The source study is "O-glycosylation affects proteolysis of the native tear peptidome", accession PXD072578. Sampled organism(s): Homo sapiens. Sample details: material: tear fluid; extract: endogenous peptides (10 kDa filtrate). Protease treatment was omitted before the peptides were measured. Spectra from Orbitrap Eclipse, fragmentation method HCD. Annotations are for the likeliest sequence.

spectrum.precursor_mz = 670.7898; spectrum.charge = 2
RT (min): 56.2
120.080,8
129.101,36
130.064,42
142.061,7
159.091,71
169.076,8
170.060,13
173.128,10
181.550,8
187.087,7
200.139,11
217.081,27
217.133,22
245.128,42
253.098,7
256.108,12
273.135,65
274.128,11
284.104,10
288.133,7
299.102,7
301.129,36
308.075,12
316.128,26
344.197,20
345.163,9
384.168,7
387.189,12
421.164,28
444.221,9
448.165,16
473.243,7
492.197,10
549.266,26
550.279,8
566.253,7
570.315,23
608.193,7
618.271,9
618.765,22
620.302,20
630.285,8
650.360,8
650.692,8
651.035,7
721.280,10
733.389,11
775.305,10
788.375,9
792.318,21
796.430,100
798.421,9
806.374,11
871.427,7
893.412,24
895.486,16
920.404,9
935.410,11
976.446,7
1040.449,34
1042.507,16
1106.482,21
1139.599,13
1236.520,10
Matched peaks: y3 421.164 | y4 549.266 | y5 620.302 | y6 733.389 | y7 893.412 | y8 1040.449 | b2 301.129 | b3 448.165 | b4 608.193 | b5 721.280 | b6 792.318 | b7 920.404 | b8 1106.482 | b9²⁺ 618.271 | y2-H2O 217.081 | b2-NH3 284.104 | b3-CH4SO 384.168 | a2 273.135 | int AK 200.139 | int WE-CO 288.133 | int M[Oxidation]C[Carbamidomethyl] 308.075 | int WE 316.128 | int KWE 444.221 | Imm-W 159.091
ID: NWM[Oxidation]C[Carbamidomethyl]LAKWES
Probability correct: 99%
Mods: oxidation on M3 and carbamidomethylation on C4
Molecular formula: C59H85N15O17S2
Calculated monoisotopic mass: 1339.5689 Da
Mass error: -2.9 ppm
Matched intensity: 46%
Cleavages seen: 8 of 9
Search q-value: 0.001
From protein: Lysozyme C (LYZ, P61626)
Residues: 45-54
Taxon: Homo sapiens
Precursor neutral mass: 1339.565 Da
Order not shown by the fragments: N1-W2